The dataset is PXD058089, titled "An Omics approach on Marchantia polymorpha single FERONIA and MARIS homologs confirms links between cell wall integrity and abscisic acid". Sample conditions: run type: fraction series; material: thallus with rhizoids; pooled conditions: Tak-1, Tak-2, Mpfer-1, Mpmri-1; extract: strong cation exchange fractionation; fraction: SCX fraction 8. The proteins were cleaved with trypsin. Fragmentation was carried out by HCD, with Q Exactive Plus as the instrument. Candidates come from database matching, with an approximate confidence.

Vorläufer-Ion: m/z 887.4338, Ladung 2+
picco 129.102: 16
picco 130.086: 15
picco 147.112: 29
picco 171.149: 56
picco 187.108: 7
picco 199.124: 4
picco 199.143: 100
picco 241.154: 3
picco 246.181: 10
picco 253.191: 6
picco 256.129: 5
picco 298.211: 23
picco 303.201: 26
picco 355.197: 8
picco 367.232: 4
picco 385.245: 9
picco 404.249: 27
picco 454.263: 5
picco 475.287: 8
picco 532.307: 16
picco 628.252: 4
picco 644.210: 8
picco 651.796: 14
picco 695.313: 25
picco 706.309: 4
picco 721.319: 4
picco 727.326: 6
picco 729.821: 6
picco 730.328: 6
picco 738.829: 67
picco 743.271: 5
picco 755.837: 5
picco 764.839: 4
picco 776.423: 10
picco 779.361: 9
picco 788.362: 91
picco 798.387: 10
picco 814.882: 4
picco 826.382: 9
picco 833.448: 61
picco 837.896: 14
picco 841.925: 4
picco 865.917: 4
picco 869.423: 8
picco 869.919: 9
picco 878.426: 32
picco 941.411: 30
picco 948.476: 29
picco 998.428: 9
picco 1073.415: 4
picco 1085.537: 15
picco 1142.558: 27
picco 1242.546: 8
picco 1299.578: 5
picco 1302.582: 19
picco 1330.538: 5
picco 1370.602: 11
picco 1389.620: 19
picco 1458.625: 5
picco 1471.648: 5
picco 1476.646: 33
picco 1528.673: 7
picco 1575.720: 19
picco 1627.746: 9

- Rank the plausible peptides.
  VVVSSC[Carbamidomethyl]GHDGPFGATGVK
Chance of being right: 99%

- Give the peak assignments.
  {"y1-H2O": 129.102, "y1-NH3": 130.086, "y1": 147.112, "a2": 171.149, "int(VS)": 187.108, "b2": 199.143, "y2": 246.181, "b3": 298.211, "y3": 303.201, "b4-H2O": 367.232, "b4": 385.245, "y4": 404.249, "b5-H2O": 454.263, "y5": 475.287, "y6": 532.307, "y13²⁺": 651.796, "y14²⁺": 695.313, "b15-H2O²⁺": 727.326, "y15-H2O²⁺": 729.821, "y15-H2O²⁺ M+1": 730.328, "y15²⁺": 738.829, "b16-H2O²⁺": 755.837, "b16²⁺": 764.839, "y8": 776.423, "y16-H2O²⁺": 779.361, "y16²⁺": 788.362, "a8": 798.387, "b8": 826.382, "y9": 833.448, "y17²⁺": 837.896, "precursor-H2O²⁺": 878.426, "b9": 941.411, "y10": 948.476, "b10": 998.428, "y11": 1085.537, "y12": 1142.558, "b12": 1242.546, "b13": 1299.578, "y13": 1302.582, "b14": 1370.602, "y14": 1389.620, "y15-H2O": 1458.625, "b15": 1471.648, "y15": 1476.646, "b16": 1528.673, "y16": 1575.720, "b17": 1627.746}

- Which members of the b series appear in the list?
  b2, b3, b4, b8, b9, b10, b12, b13, b14, b15, b16 and b17.

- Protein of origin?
  Thiamine thiazole synthase, chloroplastic (THI1, A0A176WS53), residues 236 to 253.

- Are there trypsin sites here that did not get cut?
  No, none.